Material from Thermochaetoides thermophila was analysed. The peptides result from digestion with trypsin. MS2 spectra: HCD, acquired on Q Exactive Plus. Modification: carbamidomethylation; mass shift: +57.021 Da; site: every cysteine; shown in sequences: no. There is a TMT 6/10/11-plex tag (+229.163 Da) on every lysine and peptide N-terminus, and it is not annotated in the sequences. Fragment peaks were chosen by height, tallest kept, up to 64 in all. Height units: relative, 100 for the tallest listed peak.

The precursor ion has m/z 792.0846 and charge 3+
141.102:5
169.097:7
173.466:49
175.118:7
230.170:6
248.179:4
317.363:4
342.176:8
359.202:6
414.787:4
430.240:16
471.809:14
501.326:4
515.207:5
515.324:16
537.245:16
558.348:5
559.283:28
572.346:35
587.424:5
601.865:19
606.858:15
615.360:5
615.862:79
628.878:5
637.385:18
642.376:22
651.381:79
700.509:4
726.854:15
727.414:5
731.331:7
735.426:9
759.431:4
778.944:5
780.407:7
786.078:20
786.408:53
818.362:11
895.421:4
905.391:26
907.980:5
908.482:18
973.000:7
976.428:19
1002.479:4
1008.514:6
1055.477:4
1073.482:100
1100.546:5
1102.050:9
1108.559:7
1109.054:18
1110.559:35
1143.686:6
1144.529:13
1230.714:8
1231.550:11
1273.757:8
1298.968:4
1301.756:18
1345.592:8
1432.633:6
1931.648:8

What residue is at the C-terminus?
Arginine (R).

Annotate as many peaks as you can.
175.12 -> y1 +R, 359.20 -> y3 +PS, 430.24 -> y4 +A, 559.28 -> y5 +E, 731.33 -> y7 +GD, 818.36 -> y8 +S, 905.39 -> y9 +S, 976.43 -> y10 +A, 1073.48 -> y11 +P, 537.25 -> y11^2, 1144.53 -> y12 +A, 1231.55 -> y13 +S, 1345.59 -> y14 +N, 1432.63 -> y15 +S, 587.42 -> b1 +K, 700.51 -> b2 +L, 414.79 -> b3^2 +Q, 471.81 -> b4^2 +N, 515.32 -> b5^2 +S, 1143.69 -> b6 +N, 572.35 -> b6^2, 1230.71 -> b7 +S, 615.86 -> b7^2, 1301.76 -> b8 +A, 651.38 -> b8^2, 735.43 -> b10^2 +PA, 778.94 -> b11^2 +S, 908.48 -> b14^2 +SGD, 973.00 -> b15^2 +E, 1008.51 -> b16^2 +A, 342.18 -> y3-NH3, 1055.48 -> y11-H2O, 606.86 -> b7-H2O^2, 642.38 -> b8-H2O^2, 1273.76 -> a8, 786.08 -> prec-H2O^3, 786.41 -> prec-NH3^3, 141.10 -> internal-AP-CO, 169.10 -> internal-AP, 515.21 -> internal-PASSGD, 230.17 -> cleaved tag

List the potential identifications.
KLQNSNSAPASSGDEAPSR
Match probability: 0.99

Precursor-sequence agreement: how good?
That is an error of +1.2 ppm, since the calculated m/z is 792.0836.

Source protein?
Serine/threonine-protein kinase MEC1 (CTHT_0014570, G0S1R8, Chaetomium thermophilum), residues 208 to 226.

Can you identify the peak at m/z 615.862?
m/z 615.862 is identified as b7^2, representing the first 7 residues (KLQNSNS), charge 2+.

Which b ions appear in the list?
b1, b2, b3, b4, b5, b6, b7, b8, b10, b11, b14, b15 and b16.